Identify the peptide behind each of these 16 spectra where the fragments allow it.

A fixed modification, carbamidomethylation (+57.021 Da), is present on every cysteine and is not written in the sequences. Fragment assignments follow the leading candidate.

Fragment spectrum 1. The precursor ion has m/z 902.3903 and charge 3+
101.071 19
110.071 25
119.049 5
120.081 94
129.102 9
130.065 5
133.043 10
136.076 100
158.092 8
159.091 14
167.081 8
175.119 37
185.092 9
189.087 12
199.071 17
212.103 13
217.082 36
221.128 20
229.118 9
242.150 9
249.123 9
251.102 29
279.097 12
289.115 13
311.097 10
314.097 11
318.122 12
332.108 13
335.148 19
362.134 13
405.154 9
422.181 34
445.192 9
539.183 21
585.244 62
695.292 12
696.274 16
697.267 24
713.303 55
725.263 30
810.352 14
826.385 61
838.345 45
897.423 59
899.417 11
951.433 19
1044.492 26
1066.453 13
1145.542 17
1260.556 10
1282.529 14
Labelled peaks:
175.119,y1
335.148,y2
422.181,y3
585.244,y4
713.303,y5
826.385,y6
897.423,y7
1044.492,y8
1145.542,y9
1260.556,y10
539.183,b5
725.263,b6
838.345,b7
951.433,b8
1066.453,b9
1282.529,b11
158.092,y1-NH3
318.122,y2-NH3
405.154,y3-NH3
695.292,y5-H2O
696.274,y5-NH3
697.267,a6
810.352,a7
189.087,DT-CO internal
199.071,DT-H2O internal
217.082,DT internal
221.128,TF-CO internal
229.118,ID internal
242.150,LQ internal
249.123,TF internal
251.102,YS internal
279.097,DY internal
314.097,DTD-H2O internal
332.108,DTD internal
445.192,IDTD internal
101.071,immonium Q
110.071,immonium H
120.081,immonium F
133.043,immonium C(cam)
136.076,immonium Y
159.091,immonium W
Possible peptides:
- GNDDHWIIDTDYDTFALQYSCR	0.99
Mods: only the fixed ones; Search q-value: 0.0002; Neutral mass: 2704.149 Da; Order not shown by the fragments: G1-H5, T10-D11

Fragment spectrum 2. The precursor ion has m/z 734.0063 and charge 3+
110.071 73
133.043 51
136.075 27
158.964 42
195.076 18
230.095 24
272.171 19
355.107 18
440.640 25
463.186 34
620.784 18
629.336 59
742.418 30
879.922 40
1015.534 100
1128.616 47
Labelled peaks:
272.171,y2
629.336,y6
742.418,y7
1015.534,y9
1128.616,y10
195.076,b2-NH3
355.107,b3-NH3
110.071,immonium H
133.043,immonium C(cam)
Possible peptides:
- NPCASASCSHLCLLSAQAPR	0.90
Mods: only the fixed ones; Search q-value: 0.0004; Neutral mass: 2198.997 Da; Order not shown by the fragments: N1-H10, C12-L13, S15-A18, P19-R20

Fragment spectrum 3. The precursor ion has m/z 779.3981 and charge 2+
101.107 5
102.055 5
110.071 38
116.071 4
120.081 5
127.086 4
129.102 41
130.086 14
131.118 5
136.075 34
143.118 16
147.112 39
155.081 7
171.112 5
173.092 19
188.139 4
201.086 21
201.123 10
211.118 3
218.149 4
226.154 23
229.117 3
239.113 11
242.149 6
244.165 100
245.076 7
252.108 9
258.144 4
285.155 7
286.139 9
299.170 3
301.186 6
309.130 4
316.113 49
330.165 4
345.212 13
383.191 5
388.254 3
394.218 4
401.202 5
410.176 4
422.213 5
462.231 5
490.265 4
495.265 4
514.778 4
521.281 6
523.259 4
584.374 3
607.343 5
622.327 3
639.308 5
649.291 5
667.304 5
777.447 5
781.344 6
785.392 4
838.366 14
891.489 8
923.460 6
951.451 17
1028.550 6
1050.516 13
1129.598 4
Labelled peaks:
147.112,y1
244.165,y2
345.212,y3
607.343,y5
777.447,y7
891.489,y8
1028.550,y9
514.778,y9++
1129.598,y10
201.086,b2
316.113,b3
667.304,b6
781.344,b7
838.366,b8
951.451,b9
1050.516,b10
129.102,y1-H2O
130.086,y1-NH3
226.154,y2-H2O
490.265,y4-H2O
649.291,b6-H2O
173.092,a2
639.308,a6
923.460,a9
143.118,GI-CO internal
171.112,GI internal
201.123,DI-CO internal
211.118,TH-CO internal
229.117,DI internal
239.113,TH internal
245.076,ED internal
252.108,HN internal
285.155,NGI internal
309.130,HNG internal
330.165,DIT internal
410.176,THNG internal
422.213,HNGI internal
101.107,immonium K
102.055,immonium E
110.071,immonium H
136.075,immonium Y
Possible peptides:
- AEDITHNGIVYTPK	0.99
Mods: none; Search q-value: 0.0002; Neutral mass: 1556.782 Da; Order not shown by the fragments: A1-E2

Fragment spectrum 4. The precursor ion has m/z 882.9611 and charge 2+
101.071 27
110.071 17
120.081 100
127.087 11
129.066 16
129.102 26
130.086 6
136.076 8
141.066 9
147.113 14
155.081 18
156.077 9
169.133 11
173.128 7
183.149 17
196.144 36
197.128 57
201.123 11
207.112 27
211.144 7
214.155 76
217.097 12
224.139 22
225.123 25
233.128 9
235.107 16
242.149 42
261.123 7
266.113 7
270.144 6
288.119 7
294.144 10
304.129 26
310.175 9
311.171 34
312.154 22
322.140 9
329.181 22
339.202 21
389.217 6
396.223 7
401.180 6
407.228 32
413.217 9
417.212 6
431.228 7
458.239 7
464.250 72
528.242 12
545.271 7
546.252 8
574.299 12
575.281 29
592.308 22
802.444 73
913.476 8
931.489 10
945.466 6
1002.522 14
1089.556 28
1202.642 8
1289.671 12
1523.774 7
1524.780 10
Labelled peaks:
147.113,y1
310.175,y2
407.228,y3
464.250,y4
592.308,y5
802.444,y7
931.489,y8
1002.522,y9
1089.556,y10
1202.642,y11
1289.671,y12
1523.774,y14
242.149,b2
329.181,b3
129.102,y1-H2O
130.086,y1-NH3
389.217,y3-H2O
575.281,y5-NH3
913.476,y8-H2O
224.139,b2-H2O
225.123,b2-NH3
311.171,b3-H2O
312.154,b3-NH3
458.239,b4-H2O
545.271,b5-H2O
546.252,b5-NH3
945.466,b9-H2O
101.071,a1
214.155,a2
127.087,GP-CO internal
155.081,GP internal
173.128,LS-CO internal
183.149,PI-CO internal
201.123,LS internal
207.112,SF-CO internal
211.144,PI internal
217.097,SF-H2O internal
233.128,PY-CO internal
235.107,SF internal
261.123,PY internal
288.119,SAE internal
304.129,SFS-H2O internal
322.140,SFS internal
339.202,PIQ internal
396.223,PIQG internal
120.081,immonium F
136.076,immonium Y
1524.780,y14 M+1
Possible peptides:
- QLSFSLSAEPIQGPYK	0.99
Mods: none; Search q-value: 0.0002; Neutral mass: 1763.908 Da; Order not shown by the fragments: Q1-L2, P10-I11

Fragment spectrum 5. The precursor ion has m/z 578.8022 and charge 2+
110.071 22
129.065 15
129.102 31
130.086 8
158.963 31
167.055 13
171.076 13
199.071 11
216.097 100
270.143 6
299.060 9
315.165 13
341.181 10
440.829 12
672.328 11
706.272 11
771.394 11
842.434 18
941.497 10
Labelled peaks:
672.328,y6
771.394,y7
842.434,y8
941.497,y9
216.097,b2
315.165,b3
129.102,y1-H2O
130.086,y1-NH3
199.071,b2-NH3
110.071,immonium H
Possible peptides:
- TNVAVSEHTAK	0.90
Mods: none; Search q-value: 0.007; Neutral mass: 1155.590 Da; Order not shown by the fragments: T1-N2, S6-K11

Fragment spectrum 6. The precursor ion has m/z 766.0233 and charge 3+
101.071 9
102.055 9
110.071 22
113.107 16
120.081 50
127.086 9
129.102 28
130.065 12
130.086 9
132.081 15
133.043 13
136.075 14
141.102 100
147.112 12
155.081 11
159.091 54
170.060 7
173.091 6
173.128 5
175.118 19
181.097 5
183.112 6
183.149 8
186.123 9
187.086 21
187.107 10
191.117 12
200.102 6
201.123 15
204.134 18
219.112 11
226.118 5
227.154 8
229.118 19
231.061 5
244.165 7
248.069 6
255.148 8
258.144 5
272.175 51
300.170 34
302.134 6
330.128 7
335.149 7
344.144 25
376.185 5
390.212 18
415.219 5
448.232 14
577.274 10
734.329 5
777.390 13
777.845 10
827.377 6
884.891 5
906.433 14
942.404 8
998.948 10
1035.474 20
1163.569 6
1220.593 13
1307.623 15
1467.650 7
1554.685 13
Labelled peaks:
175.118,y1
335.149,y2
448.232,y3
577.274,y4
777.390,y6
906.433,y7
1035.474,y8
1163.569,y9
1220.593,y10
1307.623,y11
1467.650,y12
734.329,y12++
1554.685,y13
777.845,y13++
827.377,y14++
884.891,y15++
942.404,y16++
998.948,y17++
300.170,b2
272.175,a2
302.134,DVS internal
330.128,DDV internal
344.144,LDD internal
102.055,immonium E
133.043,immonium C(cam)
159.091,immonium W
Possible peptides:
- IWLDDVSCSGKEESLELCR	0.99
Mods: only the fixed ones; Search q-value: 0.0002; Neutral mass: 2295.048 Da; Order not shown by the fragments: I1-W2, S14-L15

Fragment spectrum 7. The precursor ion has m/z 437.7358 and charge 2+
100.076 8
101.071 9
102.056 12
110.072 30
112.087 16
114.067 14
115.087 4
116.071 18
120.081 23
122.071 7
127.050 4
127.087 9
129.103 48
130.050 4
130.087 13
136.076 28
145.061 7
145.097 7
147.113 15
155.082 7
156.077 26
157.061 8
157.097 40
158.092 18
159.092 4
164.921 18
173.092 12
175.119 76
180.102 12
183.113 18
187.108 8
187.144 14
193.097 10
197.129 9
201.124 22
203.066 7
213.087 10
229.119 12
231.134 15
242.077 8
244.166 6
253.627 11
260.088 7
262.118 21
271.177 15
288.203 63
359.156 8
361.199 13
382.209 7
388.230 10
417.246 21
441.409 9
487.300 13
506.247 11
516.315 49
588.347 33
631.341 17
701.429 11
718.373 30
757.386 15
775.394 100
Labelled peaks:
175.119,y1
288.203,y2
417.246,y3
516.315,y4
631.341,y5
718.373,y6
775.394,y7
157.097,b2
359.156,b4
158.092,y1-NH3
271.177,y2-NH3
757.386,y7-H2O
129.103,a2
127.050,GS-H2O internal
145.061,GS internal
201.124,VE-CO internal
203.066,SD internal
229.119,VE internal
242.077,GSD-H2O internal
260.088,GSD internal
102.056,immonium E
112.087,immonium R-NH3
Possible peptides:
- VGSDVELR	0.99
Mods: none; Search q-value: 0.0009; Neutral mass: 873.457 Da; Order not shown by the fragments: none

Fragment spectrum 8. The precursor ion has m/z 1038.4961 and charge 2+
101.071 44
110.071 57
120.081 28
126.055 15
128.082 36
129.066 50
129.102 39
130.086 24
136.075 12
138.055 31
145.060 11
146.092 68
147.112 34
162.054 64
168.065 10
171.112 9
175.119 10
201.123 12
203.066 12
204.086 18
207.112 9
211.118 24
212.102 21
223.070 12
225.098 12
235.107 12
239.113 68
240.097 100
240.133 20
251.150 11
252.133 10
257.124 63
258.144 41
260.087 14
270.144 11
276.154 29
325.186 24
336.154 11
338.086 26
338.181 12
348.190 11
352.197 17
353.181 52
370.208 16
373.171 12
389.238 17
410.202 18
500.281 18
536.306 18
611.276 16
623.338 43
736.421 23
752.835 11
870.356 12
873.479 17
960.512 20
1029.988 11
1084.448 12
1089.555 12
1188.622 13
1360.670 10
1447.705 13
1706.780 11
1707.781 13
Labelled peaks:
147.112,y1
276.154,y2
389.238,y3
536.306,y4
623.338,y5
736.421,y6
873.479,y7
960.512,y8
1089.555,y9
1188.622,y10
1360.670,y12
1447.705,y13
1706.780,y16
257.124,b2
370.208,b3
129.102,y1-H2O
130.086,y1-NH3
258.144,y2-H2O
239.113,b2-H2O
240.097,b2-NH3
352.197,b3-H2O
353.181,b3-NH3
410.202,b4-NH3
611.276,b6-H2O
870.356,b9-H2O
101.071,a1
1029.988,p-NH3++
145.060,GS internal
171.112,LG internal
201.123,LS internal
203.066,SD internal
207.112,SF-CO internal
225.098,SH internal
235.107,SF internal
251.150,HL internal
260.087,GSD internal
338.181,SHL internal
348.190,LSF internal
373.171,LGSD internal
110.071,immonium H
120.081,immonium F
1707.781,y16 M+1
Possible peptides:
- QQLGSDSGDVESHLSFLEK	0.99
Mods: none; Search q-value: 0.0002; Neutral mass: 2074.978 Da; Order not shown by the fragments: G4-D6, G8-D9

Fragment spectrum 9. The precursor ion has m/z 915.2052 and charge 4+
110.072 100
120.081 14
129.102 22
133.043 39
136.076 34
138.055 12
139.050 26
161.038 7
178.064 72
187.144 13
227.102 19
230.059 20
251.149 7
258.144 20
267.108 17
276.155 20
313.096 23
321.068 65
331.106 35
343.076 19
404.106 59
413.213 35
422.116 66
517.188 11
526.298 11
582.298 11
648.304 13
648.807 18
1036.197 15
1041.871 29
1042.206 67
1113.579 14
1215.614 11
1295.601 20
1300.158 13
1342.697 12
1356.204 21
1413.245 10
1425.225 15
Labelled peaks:
276.155,y2
413.213,y3
526.298,y4
1041.871,y26+++
321.068,b2
422.116,b3
129.102,y1-H2O
258.144,y2-H2O
404.106,b3-H2O
517.188,b4-H2O
133.043,a1
227.102,PE internal
251.149,LH internal
267.108,HE internal
582.298,PEAQR internal
110.072,immonium H
136.076,immonium Y
1042.206,y26+++ M+1
Possible peptides:
- CCTLPEAQRLPCVEDYLSAILNRLCVLHEK	0.60
Neutral mass: 3656.792 Da

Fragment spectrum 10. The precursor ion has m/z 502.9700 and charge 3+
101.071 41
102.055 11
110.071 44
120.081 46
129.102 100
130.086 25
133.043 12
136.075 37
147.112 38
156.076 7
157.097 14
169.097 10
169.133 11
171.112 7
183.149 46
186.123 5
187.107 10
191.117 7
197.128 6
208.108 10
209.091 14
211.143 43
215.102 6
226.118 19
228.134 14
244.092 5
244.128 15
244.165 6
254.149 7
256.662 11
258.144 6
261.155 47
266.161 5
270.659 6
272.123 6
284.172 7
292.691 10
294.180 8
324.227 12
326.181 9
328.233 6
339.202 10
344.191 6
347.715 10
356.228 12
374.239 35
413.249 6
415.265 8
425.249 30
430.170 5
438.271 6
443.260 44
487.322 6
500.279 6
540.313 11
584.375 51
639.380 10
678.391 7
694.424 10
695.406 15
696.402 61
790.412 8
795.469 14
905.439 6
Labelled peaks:
147.112,y1
261.155,y2
374.239,y3
487.322,y4
244.165,y4++
584.375,y5
292.691,y5++
186.123,b2
356.228,b4
443.260,b5
540.313,b6
270.659,b6++
639.380,b7
696.402,b8
795.469,b9
129.102,y1-H2O
130.086,y1-NH3
244.128,y2-NH3
695.406,y6-NH3
169.097,b2-NH3
120.081,b3-H2O++
339.202,b4-NH3
425.249,b5-H2O
678.391,b8-H2O
328.233,a4
415.265,a5
157.097,VG internal
169.133,PV-CO internal
171.112,AV internal
183.149,PI-CO internal
187.107,VS internal
197.128,PV internal
211.143,PI internal
226.118,QP internal
228.134,VQ internal
254.149,PVG internal
258.144,AVS internal
324.227,PIL internal
438.271,VQPI internal
101.071,immonium Q
Possible peptides:
- KGAVSPVGVQPILNK	0.99
Mods: none; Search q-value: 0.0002; Neutral mass: 1505.888 Da; Order not shown by the fragments: K1-G2, A3-V4

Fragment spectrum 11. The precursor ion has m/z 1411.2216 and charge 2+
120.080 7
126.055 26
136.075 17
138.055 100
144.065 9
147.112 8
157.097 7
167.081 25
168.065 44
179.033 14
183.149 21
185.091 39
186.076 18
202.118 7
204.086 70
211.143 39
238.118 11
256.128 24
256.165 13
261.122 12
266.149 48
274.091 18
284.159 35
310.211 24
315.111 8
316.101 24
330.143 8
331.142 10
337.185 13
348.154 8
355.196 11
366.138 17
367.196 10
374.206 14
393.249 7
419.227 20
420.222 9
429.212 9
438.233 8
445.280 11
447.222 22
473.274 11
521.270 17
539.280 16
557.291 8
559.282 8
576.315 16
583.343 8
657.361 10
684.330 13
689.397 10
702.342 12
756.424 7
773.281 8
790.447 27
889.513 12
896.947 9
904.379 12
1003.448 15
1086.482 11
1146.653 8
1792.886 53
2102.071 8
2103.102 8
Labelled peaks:
147.112,y1
576.315,y5
689.397,y6
790.447,y7
889.513,y8
1146.653,y11
1792.886,y18
896.947,y18++
557.291,b6
185.091,b2-H2O
256.128,b3-H2O
539.280,b6-H2O
702.342,b7-H2O
266.149,PSV-H2O internal
284.159,PSV internal
310.211,PLV internal
315.111,PGC internal
331.142,LGC internal
355.196,APSV internal
374.206,YPL internal
447.222,PSVY internal
473.274,VYPL internal
657.361,PSVYPL internal
136.075,immonium Y
Possible peptides:
- TTAPSVYPLVPGCSGTSGSLVTLGCLVK	0.90
Mods: only the fixed ones; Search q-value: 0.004; Neutral mass: 2820.429 Da; Order not shown by the fragments: T1-V6, Y7-V10, P11-S17, G18-L20, G24-V27

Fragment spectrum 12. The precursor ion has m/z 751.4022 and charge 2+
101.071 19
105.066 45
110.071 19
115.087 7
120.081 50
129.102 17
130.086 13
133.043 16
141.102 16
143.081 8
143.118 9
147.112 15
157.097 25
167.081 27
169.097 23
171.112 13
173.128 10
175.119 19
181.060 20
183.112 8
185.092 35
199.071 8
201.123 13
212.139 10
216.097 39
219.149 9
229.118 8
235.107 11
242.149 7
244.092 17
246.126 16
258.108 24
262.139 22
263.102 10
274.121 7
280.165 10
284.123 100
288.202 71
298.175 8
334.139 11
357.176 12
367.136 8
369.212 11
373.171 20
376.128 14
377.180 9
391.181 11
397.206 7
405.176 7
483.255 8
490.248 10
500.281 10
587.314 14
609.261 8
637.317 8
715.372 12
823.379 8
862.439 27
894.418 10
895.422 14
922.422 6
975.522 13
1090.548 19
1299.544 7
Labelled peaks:
175.119,y1
288.202,y2
500.281,y4
587.314,y5
715.372,y6
862.439,y7
975.522,y8
1090.548,y9
171.112,b2
483.255,y4-NH3
143.118,a2
357.176,LQD internal
101.071,immonium Q
120.081,immonium F
Possible peptides:
- LGLQDLFQSPDLR	0.99
Mods: none; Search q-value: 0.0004; Neutral mass: 1500.790 Da; Order not shown by the fragments: L1-G2, L3-Q4, P10-D11

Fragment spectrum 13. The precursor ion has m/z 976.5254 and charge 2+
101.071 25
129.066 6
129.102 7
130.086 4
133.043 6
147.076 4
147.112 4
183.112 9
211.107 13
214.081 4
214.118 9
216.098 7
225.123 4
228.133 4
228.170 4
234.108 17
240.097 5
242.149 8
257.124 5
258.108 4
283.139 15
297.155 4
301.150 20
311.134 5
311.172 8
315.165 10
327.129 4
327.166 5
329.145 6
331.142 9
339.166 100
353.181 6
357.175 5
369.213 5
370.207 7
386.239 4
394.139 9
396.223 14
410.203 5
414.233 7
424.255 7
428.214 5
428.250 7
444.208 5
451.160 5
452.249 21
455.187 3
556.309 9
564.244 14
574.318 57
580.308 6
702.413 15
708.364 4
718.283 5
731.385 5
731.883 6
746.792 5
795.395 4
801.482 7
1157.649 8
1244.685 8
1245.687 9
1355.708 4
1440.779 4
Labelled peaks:
147.112,y1
1157.649,y12
1244.685,y13
211.107,b2
339.166,b3
452.249,b4
580.308,b5
708.364,b6
795.395,b7
731.385,b14++
129.102,y1-H2O
130.086,y1-NH3
228.170,y2-H2O
1355.708,y14-NH3
183.112,a2
311.172,a3
424.255,a4
216.098,SGA internal
240.097,GAE-H2O internal
258.108,GAE internal
370.207,QLQ internal
101.071,immonium Q
731.883,b14++ M+1
1245.687,y13 M+1
Possible peptides:
- (pyro)-QVQLQQSGAELAKPGTSVK	0.90
Mods: cyclisation to pyroglutamate on the N-terminus; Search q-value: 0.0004; Neutral mass: 1951.036 Da; Order not shown by the fragments: Q1-V2, G8-P14, G15-V18

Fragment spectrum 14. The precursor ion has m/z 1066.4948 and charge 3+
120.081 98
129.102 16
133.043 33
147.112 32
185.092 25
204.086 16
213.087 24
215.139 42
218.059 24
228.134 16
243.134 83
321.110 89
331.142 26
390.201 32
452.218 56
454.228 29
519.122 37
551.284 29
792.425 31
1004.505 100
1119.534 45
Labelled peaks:
147.112,y1
452.218,y4
551.284,y5
792.425,y7
454.228,y8++
1004.505,y9
1119.534,y10
243.134,b2
390.201,b3
129.102,y1-H2O
215.139,a2
185.092,DP-CO internal
213.087,DP internal
218.059,CG internal
228.134,LN internal
331.142,LCG internal
120.081,immonium F
133.043,immonium C(cam)
Possible peptides:
- LEFFDFTYDLNLCGLTEDPDLQVSSMK	0.90
Mods: only the fixed ones; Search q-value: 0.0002; Neutral mass: 3196.463 Da; Order not shown by the fragments: L1-E2, F4-E17, L21-Q22, S24-M26

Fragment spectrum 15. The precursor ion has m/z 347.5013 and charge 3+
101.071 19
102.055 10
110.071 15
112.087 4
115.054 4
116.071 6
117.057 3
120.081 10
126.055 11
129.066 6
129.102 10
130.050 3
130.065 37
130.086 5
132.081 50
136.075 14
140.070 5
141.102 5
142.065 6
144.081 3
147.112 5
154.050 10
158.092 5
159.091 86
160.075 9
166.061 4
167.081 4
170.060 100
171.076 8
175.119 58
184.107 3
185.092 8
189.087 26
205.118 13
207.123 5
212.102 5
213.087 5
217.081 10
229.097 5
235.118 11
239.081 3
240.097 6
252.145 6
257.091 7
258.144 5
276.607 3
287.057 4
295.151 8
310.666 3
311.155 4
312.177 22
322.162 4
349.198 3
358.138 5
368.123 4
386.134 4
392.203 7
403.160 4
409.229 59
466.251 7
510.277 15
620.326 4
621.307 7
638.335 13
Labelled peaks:
175.119,y1
312.177,y2
409.229,y3
205.118,y3++
510.277,y4
638.335,y5
403.160,b3
158.092,y1-NH3
295.151,y2-NH3
392.203,y3-NH3
620.326,y5-H2O
621.307,y5-NH3
310.666,y5-H2O++
311.155,y5-NH3++
101.071,immonium Q
102.055,immonium E
110.071,immonium H
112.087,immonium R-NH3
159.091,immonium W
Possible peptides:
- WSEQTPHR	0.99
Mods: none; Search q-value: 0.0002; Neutral mass: 1039.482 Da; Order not shown by the fragments: W1-E3

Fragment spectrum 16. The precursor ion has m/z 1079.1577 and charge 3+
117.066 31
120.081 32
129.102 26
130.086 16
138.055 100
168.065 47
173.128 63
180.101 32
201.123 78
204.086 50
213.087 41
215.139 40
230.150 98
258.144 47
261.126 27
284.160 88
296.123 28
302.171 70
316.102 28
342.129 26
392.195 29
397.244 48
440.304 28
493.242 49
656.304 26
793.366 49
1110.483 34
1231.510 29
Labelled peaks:
392.195,y4
493.242,y5
656.304,y6
793.366,y7
1110.483,y10
201.123,b2
302.171,b3
129.102,y1-H2O
130.086,y1-NH3
261.126,y2-NH3
284.160,b3-H2O
397.244,b4-H2O
173.128,a2
213.087,PD internal
215.139,LT internal
120.081,immonium F
Possible peptides:
- SLTLLM(ox)TPDTEGSFDVECLTTDHYTGGMK	0.90
Mods: oxidation on M6; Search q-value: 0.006; Neutral mass: 3234.451 Da; Order not shown by the fragments: S1-L2, L4-L19, T20-D22, G26-K29

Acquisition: Sample origin: Rattus norvegicus. The enzyme used for digestion was trypsin.